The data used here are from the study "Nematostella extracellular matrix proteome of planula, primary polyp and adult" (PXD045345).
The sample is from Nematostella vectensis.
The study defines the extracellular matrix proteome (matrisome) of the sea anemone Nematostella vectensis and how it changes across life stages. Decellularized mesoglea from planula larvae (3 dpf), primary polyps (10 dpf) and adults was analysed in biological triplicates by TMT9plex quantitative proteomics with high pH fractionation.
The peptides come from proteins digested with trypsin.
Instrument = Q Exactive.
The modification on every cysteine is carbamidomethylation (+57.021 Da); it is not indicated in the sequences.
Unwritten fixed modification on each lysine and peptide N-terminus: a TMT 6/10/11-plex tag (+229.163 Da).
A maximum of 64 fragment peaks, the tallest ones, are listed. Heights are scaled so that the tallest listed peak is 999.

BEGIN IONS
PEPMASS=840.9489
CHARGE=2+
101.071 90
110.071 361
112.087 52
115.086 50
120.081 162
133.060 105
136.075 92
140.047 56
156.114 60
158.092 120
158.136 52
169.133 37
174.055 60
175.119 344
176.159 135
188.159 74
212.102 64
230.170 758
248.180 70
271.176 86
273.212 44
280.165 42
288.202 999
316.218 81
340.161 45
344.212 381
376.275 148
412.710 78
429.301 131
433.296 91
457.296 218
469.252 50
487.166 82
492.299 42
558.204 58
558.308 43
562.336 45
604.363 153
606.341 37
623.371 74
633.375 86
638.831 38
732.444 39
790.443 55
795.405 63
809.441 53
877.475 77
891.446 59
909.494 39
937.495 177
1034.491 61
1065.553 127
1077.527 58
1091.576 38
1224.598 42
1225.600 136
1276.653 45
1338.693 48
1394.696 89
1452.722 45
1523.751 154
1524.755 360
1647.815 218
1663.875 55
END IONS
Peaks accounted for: 175.119 is y1 +R; 288.202 is y2 +L; 891.446 is y8; 1077.527 is y9 +W; 1224.598 is y10 +F; 344.212 is b1 +N; 457.296 is b2 +I; 604.363 is b3 +F; 790.443 is b4 +W; 877.475 is b5 +S; 158.092 is y1-NH3; 271.176 is y2-NH3; 316.218 is a1; 429.301 is a2; 112.087 is imm R-NH3; 120.081 is imm F; 230.170 is tag ion
Best candidate: NIFWSVNSTDLR
Posterior probability: 99%
Alternative assignments: -
Precursor mass error: -0.1 ppm
From protein: PDZ domain-containing protein (NEMVEDRAFT_v1g246125, A7SM26)
Residues: 139-150
Precursor neutral mass: 1679.883 Da
Order not shown by the fragments: V6-D10